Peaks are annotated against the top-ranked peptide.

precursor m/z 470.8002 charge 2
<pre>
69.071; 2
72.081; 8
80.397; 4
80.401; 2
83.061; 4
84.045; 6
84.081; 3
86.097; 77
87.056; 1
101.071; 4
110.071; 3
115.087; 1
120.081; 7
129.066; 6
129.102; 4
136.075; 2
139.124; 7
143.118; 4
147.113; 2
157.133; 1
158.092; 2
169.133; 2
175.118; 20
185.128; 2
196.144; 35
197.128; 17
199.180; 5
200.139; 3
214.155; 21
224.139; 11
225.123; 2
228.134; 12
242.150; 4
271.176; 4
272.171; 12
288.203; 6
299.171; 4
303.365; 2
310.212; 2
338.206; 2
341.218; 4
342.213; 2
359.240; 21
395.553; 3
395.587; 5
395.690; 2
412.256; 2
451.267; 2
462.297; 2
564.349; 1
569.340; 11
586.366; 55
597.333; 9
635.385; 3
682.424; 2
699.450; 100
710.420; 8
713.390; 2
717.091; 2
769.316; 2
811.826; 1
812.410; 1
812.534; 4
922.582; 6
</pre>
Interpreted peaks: y6+ at 699.450; immonium L/I at 86.097; y5+ at 586.366; a2+ at 214.155; y3+ at 359.240; y1+ at 175.118; internal IN at 228.134; b2-H2O+ at 224.139; y5-NH3+ at 569.340; y2+ at 288.203; immonium Q-NH3 at 84.045; internal IIN at 341.218; y7+ at 812.534; internal NIA at 299.171; b2+ at 242.150; a1+ at 101.071; y2-NH3+ at 271.176; internal IN-CO at 200.139; b6-H2O+ at 635.385; b4-H2O+ at 451.267; b3-NH3+ at 338.206; y6-NH3+ at 682.424; b2-NH3+ at 225.123; internal IA at 185.128; y1-NH3+ at 158.092; y3-NH3+ at 342.213; internal INIA at 412.256; immonium N at 87.056; internal IA-CO at 157.133; b5-H2O+ at 564.349
Peptide call: QIINIAIR (firm)
Mods: none
Elemental formula: C42H77N13O11
Precursor error: -0.7 ppm
Precursor neutral mass: 939.586 Da

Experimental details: Sampled organism(s): Schistosoma mansoni. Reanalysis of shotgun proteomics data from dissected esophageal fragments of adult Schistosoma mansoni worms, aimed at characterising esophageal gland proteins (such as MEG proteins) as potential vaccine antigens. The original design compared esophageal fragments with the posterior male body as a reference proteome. Sample details: material: esophageal fragment of adult worm; time: adult, 45 days after mouse infection. The proteins underwent trypsin digestion. Data acquired on Q Exactive HF.